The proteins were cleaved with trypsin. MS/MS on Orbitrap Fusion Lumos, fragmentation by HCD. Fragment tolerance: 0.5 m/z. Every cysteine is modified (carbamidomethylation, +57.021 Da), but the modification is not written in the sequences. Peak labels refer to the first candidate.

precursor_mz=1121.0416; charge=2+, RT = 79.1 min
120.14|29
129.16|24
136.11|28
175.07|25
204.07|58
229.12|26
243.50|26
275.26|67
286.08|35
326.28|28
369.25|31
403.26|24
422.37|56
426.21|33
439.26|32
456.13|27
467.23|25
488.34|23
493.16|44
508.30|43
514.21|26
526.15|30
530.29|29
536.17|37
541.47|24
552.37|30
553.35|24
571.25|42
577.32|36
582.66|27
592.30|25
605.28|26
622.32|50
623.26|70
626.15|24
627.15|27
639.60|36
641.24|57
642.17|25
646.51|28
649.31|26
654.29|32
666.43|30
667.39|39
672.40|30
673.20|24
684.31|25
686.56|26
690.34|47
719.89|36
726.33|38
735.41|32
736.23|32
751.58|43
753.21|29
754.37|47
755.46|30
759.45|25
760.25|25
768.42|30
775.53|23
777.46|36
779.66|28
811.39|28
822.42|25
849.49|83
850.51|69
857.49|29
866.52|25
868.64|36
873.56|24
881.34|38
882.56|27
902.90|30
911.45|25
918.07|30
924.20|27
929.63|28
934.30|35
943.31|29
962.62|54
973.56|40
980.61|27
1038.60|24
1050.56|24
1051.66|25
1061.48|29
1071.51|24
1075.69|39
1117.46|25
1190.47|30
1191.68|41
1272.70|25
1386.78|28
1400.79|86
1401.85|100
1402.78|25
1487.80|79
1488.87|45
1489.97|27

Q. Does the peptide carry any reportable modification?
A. Yes. Reportable: oxidation on M3 and oxidation on M5.

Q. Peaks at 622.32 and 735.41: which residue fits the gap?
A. The step is 113.09; leucine or isoleucine (L/I) has residue mass 113.08 and matches it.

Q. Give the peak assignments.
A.
204.07	y2 +GK
275.26	y3 +A
422.37	y4 +F
622.32	y6 +EA
735.41	y7 +I
849.49	y8 +N
962.62	y9 +I
1075.69	y10 +L
1400.79	y13 +PLD
1487.80	y14 +S
175.07	b2 +SS
526.15	b5 +M[+15.9949]GM[+15.9949]
641.24	b6 +D
754.37	b7 +I
129.16	y1-18
623.26	b6-18
736.23	b7-18
726.33	a7
120.14	immonium F
642.17	b6 M+1
755.46	b7 M+1
1488.87	y14 M+1

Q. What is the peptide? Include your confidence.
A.
1) SSM[+15.9949]GM[+15.9949]DISPLDLINIEAFAGK (confidence 99%)